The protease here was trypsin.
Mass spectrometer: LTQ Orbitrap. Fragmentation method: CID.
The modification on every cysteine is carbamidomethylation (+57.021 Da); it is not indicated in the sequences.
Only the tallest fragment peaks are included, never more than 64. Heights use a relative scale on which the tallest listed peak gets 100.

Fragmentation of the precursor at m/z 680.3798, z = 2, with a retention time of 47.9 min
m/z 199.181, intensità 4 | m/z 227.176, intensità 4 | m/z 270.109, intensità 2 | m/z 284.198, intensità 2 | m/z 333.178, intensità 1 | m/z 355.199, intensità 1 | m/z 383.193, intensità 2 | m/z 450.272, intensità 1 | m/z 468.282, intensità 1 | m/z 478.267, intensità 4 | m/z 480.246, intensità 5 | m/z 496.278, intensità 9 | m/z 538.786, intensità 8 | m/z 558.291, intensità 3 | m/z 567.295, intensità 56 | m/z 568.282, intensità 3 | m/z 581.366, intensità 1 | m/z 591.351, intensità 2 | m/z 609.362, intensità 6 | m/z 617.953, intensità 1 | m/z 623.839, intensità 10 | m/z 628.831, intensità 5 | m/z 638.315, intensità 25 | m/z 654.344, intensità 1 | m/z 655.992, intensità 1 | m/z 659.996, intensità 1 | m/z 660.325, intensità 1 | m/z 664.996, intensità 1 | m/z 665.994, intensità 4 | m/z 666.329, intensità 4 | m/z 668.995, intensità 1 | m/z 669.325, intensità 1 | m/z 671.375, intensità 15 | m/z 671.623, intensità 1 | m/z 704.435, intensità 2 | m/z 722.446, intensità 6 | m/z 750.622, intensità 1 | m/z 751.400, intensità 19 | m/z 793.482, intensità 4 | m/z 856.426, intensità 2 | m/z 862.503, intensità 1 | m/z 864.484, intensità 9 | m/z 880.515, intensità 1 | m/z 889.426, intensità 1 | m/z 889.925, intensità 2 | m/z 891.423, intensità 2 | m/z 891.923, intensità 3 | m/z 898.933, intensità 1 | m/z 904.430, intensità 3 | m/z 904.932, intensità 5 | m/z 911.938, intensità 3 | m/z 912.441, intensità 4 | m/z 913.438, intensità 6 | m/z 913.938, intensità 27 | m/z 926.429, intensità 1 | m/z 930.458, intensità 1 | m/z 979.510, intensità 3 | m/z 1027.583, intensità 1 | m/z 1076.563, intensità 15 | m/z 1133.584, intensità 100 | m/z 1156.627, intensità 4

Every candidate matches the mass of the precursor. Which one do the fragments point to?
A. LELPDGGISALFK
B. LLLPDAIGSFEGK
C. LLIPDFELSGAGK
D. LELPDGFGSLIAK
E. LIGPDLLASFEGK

Which one? E, LIGPDLLASFEGK. Ion types: b and y; matched: 1 for A, 10 for B, 5 for C, 1 for D and 20 for E.

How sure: confident, 99%
Peak annotations: 199.18 [a2], 227.18 [b2], 270.11 [GPD internal], 284.20 [b3], 333.18 [y3], 383.19 [IGPD internal], 468.28 [a5], 478.27 [b5-H2O], 480.25 [y4], 496.28 [b5], 538.79 [y10++], 558.29 [y11-H2O++], 567.30 [y11++], 581.37 [a6], 591.35 [b6-H2O], 609.36 [b6], 623.84 [y12++], 638.32 [y6], 671.38 [prec-H2O++], 704.44 [b7-H2O], 722.45 [b7], 751.40 [y7], 793.48 [b8], 862.50 [b9-H2O], 864.48 [y8], 880.52 [b9], 979.51 [y9], 1027.58 [b10], 1076.56 [y10], 1133.58 [y11], 1156.63 [b11]